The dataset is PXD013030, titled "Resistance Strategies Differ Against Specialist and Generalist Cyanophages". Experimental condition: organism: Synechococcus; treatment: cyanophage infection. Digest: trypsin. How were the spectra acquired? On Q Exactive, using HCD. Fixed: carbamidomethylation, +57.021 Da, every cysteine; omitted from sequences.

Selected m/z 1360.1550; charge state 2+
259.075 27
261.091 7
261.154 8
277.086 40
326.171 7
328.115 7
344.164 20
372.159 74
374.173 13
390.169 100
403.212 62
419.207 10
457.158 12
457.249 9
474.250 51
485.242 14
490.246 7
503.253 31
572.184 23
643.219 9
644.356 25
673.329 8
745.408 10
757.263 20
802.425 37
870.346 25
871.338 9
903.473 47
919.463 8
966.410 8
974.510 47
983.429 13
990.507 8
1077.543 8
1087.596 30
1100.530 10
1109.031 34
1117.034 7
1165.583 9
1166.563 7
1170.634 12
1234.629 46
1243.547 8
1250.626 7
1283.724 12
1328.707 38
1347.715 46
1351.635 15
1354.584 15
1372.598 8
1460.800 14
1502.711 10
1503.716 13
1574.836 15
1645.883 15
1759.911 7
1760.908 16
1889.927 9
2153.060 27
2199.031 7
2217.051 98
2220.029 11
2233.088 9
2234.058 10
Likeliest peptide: EM[+15.9949]LLPDDEDANIIM[+15.9949]LATGTGIAPMR [almost certain, 99%]
PTMs: oxidation on M2 and oxidation on M14 | Formula: C114H191N29O41S3 | Monoisotopic mass: 2718.2914 Da | Intensity explained: 76% | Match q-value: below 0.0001 | Observed mass: 2718.295 Da | Order not shown by the fragments: E1-M2, P5-E8, G20-I21, P23-R25
Fragment ions:
403.212: y3 +PMR
474.250: y4 +A
644.356: y6 +GI
745.408: y7 +T
802.425: y8 +G
903.473: y9 +T
974.510: y10 +A
1087.596: y11 +L
1234.629: y12 +M[+15.9949]
1347.715: y13 +I
1460.800: y14 +I
1574.836: y15 +N
1645.883: y16 +A
1760.908: y17 +D
2217.051: y21
1109.031: y21²⁺
1165.583: y22²⁺ +L
277.086: b2 +EM[+15.9949]
390.169: b3 +L
503.253: b4 +L
1372.598: b12
1170.634: y12-CH4SO
1283.724: y13-CH4SO
2153.060: y21-CH4SO
2199.031: y21-H2O
259.075: b2-H2O
326.171: b3-CH4SO
372.159: b3-H2O
485.242: b4-H2O
1354.584: b12-H2O
1351.635: parent-NH3²⁺
328.115: internal-PDD
457.158: internal-PDDE
572.184: internal-PDDED
643.219: internal-PDDEDA